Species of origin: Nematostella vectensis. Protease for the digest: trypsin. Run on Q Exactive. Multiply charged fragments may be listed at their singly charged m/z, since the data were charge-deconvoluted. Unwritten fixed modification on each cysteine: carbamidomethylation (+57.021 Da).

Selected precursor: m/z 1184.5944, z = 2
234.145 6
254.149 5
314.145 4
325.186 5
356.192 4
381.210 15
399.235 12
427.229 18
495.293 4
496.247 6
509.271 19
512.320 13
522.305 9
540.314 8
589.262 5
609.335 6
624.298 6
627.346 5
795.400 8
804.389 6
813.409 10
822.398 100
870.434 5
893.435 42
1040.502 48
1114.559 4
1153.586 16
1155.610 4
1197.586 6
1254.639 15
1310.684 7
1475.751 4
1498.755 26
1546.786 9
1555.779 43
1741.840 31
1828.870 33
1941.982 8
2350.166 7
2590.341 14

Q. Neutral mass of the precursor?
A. With 1.00728 as the proton mass, (m/z − 1.00728) × 2 = 2367.174 Da.

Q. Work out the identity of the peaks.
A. y2 = 234.145 | y3 = 381.210 | y5 = 509.271 | y6 = 624.298 | y8 = 822.398 | y9 = 893.435 | y10 = 1040.502 | y11 = 1153.586 | y12 = 1254.639 | y14 = 1498.755 | y15 = 1555.779 | y17 = 1741.840 | y18 = 1828.870 | b5 = 356.192 | b6 = 427.229 | b7 = 540.314 | b8 = 627.346 | b10 = 813.409 | b11 = 870.434 | b13 = 1114.559 | b16 = 1475.751 | b17 = 1546.786 | y8-H2O = 804.389 | b7-H2O = 522.305 | b8-H2O = 609.335 | b10-H2O = 795.400 | b14-H2O = 1197.586 | a6 = 399.235 | a7 = 512.320 | PTDGAF internal = 589.262

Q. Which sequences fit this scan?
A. AGLGGALSGEGPFTIFAPTDGAFSK [very high]